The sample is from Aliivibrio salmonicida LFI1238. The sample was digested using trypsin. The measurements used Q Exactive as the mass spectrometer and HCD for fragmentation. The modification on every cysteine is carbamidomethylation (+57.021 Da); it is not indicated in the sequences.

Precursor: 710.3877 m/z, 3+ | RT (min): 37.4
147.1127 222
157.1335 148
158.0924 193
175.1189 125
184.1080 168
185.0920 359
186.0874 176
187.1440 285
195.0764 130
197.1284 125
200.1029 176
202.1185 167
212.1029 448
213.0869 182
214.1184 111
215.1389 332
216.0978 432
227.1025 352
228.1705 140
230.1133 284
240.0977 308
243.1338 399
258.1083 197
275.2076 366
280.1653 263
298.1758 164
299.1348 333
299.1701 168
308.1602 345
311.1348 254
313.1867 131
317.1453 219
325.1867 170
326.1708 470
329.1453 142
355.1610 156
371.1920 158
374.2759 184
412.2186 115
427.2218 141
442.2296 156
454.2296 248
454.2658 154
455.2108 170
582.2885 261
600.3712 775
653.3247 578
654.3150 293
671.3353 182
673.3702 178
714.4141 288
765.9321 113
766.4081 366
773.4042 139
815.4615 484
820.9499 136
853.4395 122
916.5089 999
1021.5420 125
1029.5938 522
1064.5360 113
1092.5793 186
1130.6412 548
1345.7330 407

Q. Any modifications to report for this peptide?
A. Nope.

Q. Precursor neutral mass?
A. Take the m/z, subtract 1.00728, multiply what remains by 3, and you get 2128.141 Da.

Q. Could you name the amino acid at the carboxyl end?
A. Lysine [K].

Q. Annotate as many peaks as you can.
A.
m/z 147.1127: y1
m/z 275.2076: y2
m/z 374.2759: y3
m/z 600.3712: y5
m/z 714.4141: y6
m/z 815.4615: y7
m/z 916.5089: y8
m/z 1029.5938: y9
m/z 1130.6412: y10
m/z 1345.7330: y12
m/z 673.3702: y12²⁺
m/z 230.1133: b2
m/z 671.3353: b6
m/z 820.9499: y15-NH3²⁺
m/z 212.1029: b2-H2O
m/z 213.0869: b2-NH3
m/z 325.1867: b3-H2O
m/z 326.1708: b3-NH3
m/z 454.2296: b4-H2O
m/z 455.2108: b4-NH3
m/z 582.2885: b5-H2O
m/z 653.3247: b6-H2O
m/z 654.3150: b6-NH3
m/z 766.4081: b7-H2O
m/z 853.4395: b8-H2O
m/z 202.1185: a2
m/z 187.1440: int. TL-CO
m/z 197.1284: int. TL-H2O
m/z 200.1029: int. QA
m/z 215.1389: int. TL
m/z 216.0978: int. SQ
m/z 227.1025: int. PE
m/z 228.1705: int. VK
m/z 240.0977: int. EQ-H2O
m/z 243.1338: int. LE
m/z 258.1083: int. EQ
m/z 299.1348: int. SQT-H2O
m/z 311.1348: int. EQA-H2O
m/z 313.1867: int. QAI
m/z 317.1453: int. SQT
m/z 329.1453: int. EQA
m/z 371.1920: int. LEQ
m/z 442.2296: int. LEQA
m/z 454.2658: int. PEVK

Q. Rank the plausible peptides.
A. QTLEQAISQTLTTNPEVKK
Probability: 0.99

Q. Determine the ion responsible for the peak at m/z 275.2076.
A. The annotation at m/z 275.2076 is y2, which stands for the last 2 residues (KK), charge 1+.

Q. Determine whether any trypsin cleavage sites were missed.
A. The sequence shows 1: after K18.

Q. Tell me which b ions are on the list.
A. b2 and b6.

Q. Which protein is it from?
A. Outer membrane efflux protein (VSAL_II0019, B6EQ11), residues 22 to 40.